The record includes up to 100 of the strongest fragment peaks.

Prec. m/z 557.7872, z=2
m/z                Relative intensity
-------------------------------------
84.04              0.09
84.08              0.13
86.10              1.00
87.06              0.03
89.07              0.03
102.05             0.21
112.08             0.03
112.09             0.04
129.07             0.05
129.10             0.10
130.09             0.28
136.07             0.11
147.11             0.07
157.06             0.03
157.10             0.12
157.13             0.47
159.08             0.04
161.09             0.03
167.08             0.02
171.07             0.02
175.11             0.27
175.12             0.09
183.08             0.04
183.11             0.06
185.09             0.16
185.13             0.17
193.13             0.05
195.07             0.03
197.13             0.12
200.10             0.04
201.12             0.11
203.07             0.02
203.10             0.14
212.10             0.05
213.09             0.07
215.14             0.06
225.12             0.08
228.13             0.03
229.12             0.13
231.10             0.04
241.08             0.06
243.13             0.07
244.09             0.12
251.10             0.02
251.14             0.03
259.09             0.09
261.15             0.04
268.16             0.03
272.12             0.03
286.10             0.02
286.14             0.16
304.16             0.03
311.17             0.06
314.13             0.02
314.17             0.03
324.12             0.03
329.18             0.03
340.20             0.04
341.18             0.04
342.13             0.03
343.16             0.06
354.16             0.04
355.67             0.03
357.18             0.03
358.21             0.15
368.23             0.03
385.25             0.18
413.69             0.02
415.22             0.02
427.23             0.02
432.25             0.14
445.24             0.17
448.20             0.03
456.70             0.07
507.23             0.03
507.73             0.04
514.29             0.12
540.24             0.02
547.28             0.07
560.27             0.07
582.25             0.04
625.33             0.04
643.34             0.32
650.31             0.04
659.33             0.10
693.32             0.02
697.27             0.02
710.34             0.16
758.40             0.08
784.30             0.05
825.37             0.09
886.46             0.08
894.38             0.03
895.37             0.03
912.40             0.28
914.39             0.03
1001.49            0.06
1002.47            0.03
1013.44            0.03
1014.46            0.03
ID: IDGAVVDSPNK (0.99)
Modified residues: none
Theoretical neutral mass: 1113.5666 Da
Matched intensity: 38%
Cleavages seen: 10 of 10
Observed mass: 1113.560 Da
Stretches of unproven order: none
Ion assignments: y1 = 147.11, y2 = 261.15, y3 = 358.21, y4 = 445.24, y5 = 560.27, y6 = 659.33, y7 = 758.40, y8++ = 415.22, y9 = 886.46, y10 = 1001.49, b2 = 229.12, b3 = 286.14, b4 = 357.18, y1-H2O = 129.10, y1-NH3 = 130.09, y3-H2O = 340.20, y3-NH3 = 341.18, y4-H2O = 427.23, y5-NH3++ = 272.12, a2 = 201.12, a4 = 329.18, internal GAV = 228.13, internal DGA = 244.09, internal VVD = 314.17, internal DGAV = 343.16, imm. K-NH3 = 84.08, imm. L/I = 86.10, imm. N = 87.06

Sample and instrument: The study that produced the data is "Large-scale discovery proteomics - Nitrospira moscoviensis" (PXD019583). The origin of the sample is Nitrospira moscoviensis. Sample conditions: run type: fraction series; strain: M-1; genome: NZ_CP011801.1; material: cells; medium: NOB mineral salts medium with nitrite; setting: membrane bioreactor, steady state; extract: soluble protein fraction, high pH reversed-phase fractionated; fraction: high pH fraction 1. Protein cleavage by trypsin. Note that the instrument was Q Exactive.